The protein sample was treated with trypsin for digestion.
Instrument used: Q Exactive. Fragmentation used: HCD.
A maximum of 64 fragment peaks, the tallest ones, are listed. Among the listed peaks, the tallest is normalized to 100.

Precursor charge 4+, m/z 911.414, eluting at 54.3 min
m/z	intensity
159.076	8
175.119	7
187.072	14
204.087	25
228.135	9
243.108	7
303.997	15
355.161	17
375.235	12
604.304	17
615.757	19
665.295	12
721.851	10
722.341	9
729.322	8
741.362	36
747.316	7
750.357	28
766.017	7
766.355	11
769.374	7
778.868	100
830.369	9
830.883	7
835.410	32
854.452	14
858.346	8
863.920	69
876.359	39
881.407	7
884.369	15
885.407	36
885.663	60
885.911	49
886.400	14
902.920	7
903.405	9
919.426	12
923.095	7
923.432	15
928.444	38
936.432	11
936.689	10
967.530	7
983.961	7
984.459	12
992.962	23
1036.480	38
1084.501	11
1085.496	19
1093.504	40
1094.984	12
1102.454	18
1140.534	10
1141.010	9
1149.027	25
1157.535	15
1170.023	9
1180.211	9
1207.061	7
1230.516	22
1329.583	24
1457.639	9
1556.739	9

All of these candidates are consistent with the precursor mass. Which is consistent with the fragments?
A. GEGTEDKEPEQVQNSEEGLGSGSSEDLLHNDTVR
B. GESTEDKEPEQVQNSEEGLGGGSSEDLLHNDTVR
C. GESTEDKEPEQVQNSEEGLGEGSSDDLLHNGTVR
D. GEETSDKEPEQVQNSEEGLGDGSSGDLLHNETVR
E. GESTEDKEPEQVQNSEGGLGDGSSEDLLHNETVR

Choose B, GESTEDKEPEQVQNSEEGLGGGSSEDLLHNDTVR.

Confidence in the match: 99%
Assigned peaks:
| m/z | ion |
|---|---|
| 159.076 | a(2) |
| 175.119 | y(1) |
| 187.072 | b(2) |
| 228.135 | internal QV |
| 243.108 | internal QN |
| 355.161 | internal PEQ |
| 375.235 | y(3) |
| 604.304 | y(5) |
| 615.757 | b(11)++ |
| 665.295 | b(12)++ |
| 721.851 | y(13)++ |
| 729.322 | b(13)++ |
| 741.362 | y(6) |
| 747.316 | b(7) |
| 750.357 | y(14)++ |
| 778.868 | y(15)++ |
| 835.410 | y(16)++ |
| 854.452 | y(7) |
| 858.346 | b(8)-H2O |
| 863.920 | y(17)++ |
| 876.359 | b(8) |
| 919.426 | y(18)-H2O++ |
| 923.095 | y(26)+++ |
| 923.432 | y(26)+++ M+1 |
| 928.444 | y(18)++ |
| 967.530 | y(8) |
| 983.961 | y(19)-H2O++ |
| 984.459 | y(19)-NH3++ |
| 992.962 | y(19)++ |
| 1036.480 | y(20)++ |
| 1084.501 | y(21)-H2O++ |
| 1093.504 | y(21)++ |
| 1102.454 | b(10) |
| 1149.027 | y(22)-NH3++ |
| 1157.535 | y(22)++ |
| 1207.061 | y(23)++ |
| 1230.516 | b(11) |
| 1329.583 | b(12) |
| 1457.639 | b(13) |
| 1556.739 | y(15) |